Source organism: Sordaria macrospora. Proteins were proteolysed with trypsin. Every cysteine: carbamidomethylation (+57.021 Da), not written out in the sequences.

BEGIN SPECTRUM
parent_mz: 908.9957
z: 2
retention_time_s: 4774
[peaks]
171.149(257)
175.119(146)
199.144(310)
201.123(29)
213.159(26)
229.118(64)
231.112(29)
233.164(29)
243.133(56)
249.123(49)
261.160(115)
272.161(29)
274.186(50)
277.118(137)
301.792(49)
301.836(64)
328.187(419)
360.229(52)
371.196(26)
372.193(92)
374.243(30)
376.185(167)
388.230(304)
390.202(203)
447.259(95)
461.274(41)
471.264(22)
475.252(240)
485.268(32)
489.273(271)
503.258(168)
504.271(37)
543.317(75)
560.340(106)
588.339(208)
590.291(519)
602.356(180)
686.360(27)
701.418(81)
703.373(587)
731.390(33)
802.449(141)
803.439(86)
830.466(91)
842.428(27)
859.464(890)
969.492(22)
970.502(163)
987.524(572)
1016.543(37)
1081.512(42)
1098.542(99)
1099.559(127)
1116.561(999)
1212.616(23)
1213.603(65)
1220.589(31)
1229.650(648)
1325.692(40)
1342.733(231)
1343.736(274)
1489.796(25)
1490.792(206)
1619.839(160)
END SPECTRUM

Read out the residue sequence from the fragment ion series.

The precursor's neutral mass is 1815.977 Da, given m/z 908.9957 and charge 2+.

We read the y series from the C-terminus, starting from water plus a proton (19.018):
y1 175.119: +156.101 = R
y2 274.186: +99.067 = V
y3 388.230: +114.044 = N
y4 503.258: +115.028 = D
y5 590.291: +87.033 = S
y6 703.373: +113.082 = L/I
y7 802.449: +99.076 = V
y8 859.464: +57.015 = G
y9 987.524: +128.060 = Q
y10 1116.561: +129.037 = E
y11 1229.650: +113.089 = L/I
y12 1342.733: +113.083 = L/I
y13 1489.796: +147.063 = F
Delta (MH+ - last y): 327.19 = an unread stretch

With a proton (1.007) as the starting point, the b ladder from the N-terminus reads:
b2 199.144: +198.137 = possibly V + V
b3 328.187: +129.043 = E
b4 475.252: +147.065 = F
b5 588.339: +113.087 = L/I
b6 701.418: +113.079 = L/I
b7 830.466: +129.048 = E

So far the sequence reads [198.137 Da]EFLLEQGVLSDNVR, with masses in place of the unread parts. L stands for leucine or isoleucine, which have the same mass.

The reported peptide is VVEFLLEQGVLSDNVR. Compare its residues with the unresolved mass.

The gap of 198.137 is VV, calculated 198.137.
Its calculated mass is 1815.973 Da, and the precursor gives 1815.977.

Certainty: 99%
Peak labels:
171.149: a(2)
175.119: y(1)
199.144: b(2)
201.123: int LS
213.159: int VL
229.118: int VE
233.164: int FL-CO
243.133: int LE
249.123: int EF-CO
261.160: int FL
274.186: y(2)
277.118: int EF
328.187: b(3)
371.196: int LEQ
372.193: int EFL-H2O
374.243: int FLL
376.185: int VEF
388.230: y(3)
390.202: int EFL
447.259: a(4)
475.252: b(4)
489.273: int VEFL
503.258: y(4)
588.339: b(5)
590.291: y(5)
701.418: b(6)
703.373: y(6)
802.449: y(7)
830.466: b(7)
842.428: y(8)-NH3
859.464: y(8)
970.502: y(9)-NH3
987.524: y(9)
1098.542: y(10)-H2O
1116.561: y(10)
1212.616: y(11)-NH3
1229.650: y(11)
1325.692: y(12)-NH3
1342.733: y(12)
1343.736: y(12) 13C
1489.796: y(13)